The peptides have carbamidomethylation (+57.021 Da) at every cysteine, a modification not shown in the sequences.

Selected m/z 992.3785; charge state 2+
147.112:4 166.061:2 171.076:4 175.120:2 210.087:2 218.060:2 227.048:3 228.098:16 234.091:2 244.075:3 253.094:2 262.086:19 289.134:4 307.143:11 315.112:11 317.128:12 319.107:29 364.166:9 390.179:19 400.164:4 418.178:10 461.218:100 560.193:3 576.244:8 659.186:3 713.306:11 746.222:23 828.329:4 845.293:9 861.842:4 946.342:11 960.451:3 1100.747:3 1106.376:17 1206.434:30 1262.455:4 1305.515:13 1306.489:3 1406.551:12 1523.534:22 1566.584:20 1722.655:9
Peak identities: {"y4": 461.218, "y10": 1206.434, "b3": 319.107, "b13": 1523.534, "y13": 1566.584, "a4": 390.179, "b2": 262.086, "y11": 1305.515, "y12": 1406.551, "internal CGV": 317.128, "y6": 713.306, "y2": 307.143, "internal PGC": 315.112, "b4": 418.178, "y15": 1722.655, "y3": 364.166, "y5": 576.244, "b4-H2O": 400.164, "y15(2+)": 861.842, "y2-H2O": 289.134, "y7": 828.329, "y1": 147.112, "b2-H2O": 244.075, "b5-H2O": 560.193, "a2": 234.091, "internal DH": 253.094, "internal CG": 218.060}
Candidate sequences: {"TCGVCTVSCMDHDPGCK": "almost certain, 99%"}
Modified residues: only the fixed ones; Elemental formula: C75H122N24O29S5; Matched intensity: 78%; Backbone bonds with an ion: 13 of 16; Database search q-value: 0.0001

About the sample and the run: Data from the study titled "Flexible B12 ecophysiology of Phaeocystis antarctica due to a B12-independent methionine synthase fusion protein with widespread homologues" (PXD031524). In terms of species, the sample is from Phaeocystis antarctica. Cleavage enzyme: trypsin. The measurements were made on Q Exactive.